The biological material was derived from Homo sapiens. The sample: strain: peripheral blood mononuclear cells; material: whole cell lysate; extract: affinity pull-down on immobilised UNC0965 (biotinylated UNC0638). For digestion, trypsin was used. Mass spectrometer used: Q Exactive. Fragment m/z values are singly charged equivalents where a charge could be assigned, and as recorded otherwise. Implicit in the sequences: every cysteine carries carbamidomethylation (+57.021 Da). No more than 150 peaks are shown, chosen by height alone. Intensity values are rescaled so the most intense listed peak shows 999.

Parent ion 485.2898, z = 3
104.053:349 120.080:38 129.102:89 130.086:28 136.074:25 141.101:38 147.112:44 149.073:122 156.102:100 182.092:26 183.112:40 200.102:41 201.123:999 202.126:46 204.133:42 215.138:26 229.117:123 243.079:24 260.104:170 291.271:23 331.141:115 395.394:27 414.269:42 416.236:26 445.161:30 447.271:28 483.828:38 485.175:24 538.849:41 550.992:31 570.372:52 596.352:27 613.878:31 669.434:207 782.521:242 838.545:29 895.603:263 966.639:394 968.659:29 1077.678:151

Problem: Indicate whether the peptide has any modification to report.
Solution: The answer is no.

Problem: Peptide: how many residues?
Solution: 13 amino acid residues.

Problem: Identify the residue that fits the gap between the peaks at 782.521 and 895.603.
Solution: gap=113.082; residue=leucine or isoleucine (L/I); residue mass=113.084

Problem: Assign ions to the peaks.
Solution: 104.053 imm(M); 129.102 y1-H2O; 130.086 y1-NH3; 147.112 y1; 200.102 internal QA; 201.123 a2; 202.126 a2 M+1; 204.133 y2; 229.117 b2; 260.104 internal MQ; 331.141 internal MQA; 414.269 y4; 570.372 y5; 669.434 y6; 782.521 y7; 895.603 y8; 966.639 y9; 1077.678 y10-NH3

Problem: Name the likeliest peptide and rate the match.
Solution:
  DIMQALLVRPLGK (prob. 99%)

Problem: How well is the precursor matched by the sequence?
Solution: Error -0.7 ppm vs. calculated m/z 485.2902.

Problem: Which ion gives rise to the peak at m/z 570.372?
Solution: The m/z 570.372 peak is y5, meaning the last 5 residues (RPLGK), charge 1+.